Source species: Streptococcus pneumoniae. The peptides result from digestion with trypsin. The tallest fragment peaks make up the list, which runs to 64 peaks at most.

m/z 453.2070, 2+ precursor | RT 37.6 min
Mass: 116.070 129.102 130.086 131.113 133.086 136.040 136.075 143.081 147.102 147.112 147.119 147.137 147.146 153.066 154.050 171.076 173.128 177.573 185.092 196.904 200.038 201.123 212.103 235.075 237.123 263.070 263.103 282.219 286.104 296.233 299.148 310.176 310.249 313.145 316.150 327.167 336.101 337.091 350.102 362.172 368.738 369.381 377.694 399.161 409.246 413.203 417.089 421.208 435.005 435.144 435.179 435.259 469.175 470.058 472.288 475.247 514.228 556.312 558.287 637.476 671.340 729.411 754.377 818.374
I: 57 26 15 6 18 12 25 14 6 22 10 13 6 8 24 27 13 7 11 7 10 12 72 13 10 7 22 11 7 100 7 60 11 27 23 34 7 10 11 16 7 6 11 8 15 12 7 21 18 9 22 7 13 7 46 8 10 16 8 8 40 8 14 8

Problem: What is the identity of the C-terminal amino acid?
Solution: Lysine, symbol K.

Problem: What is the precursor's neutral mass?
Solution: From (m/z − 1.00728) × 2 we get 904.399 Da.

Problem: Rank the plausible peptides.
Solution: SM(+15.99)DFVYK
Certainty: 99%
Close rivals: none

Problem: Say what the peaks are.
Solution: y1 147.112 | y2 310.176 | y3 409.246 | y4 556.312 | y5 671.340 | y6 818.374 | b2 235.075 | b3 350.102 | y1-H2O 129.102 | y1-NH3 130.086 | y5-H2O²⁺ 327.167 | y6-CH4SO 754.377 | b2-CH4SO 171.076 | b3-CH4SO 286.104 | precursor-CH4SO²⁺ 421.208 | internal-DFV 362.172 | immonium Y 136.075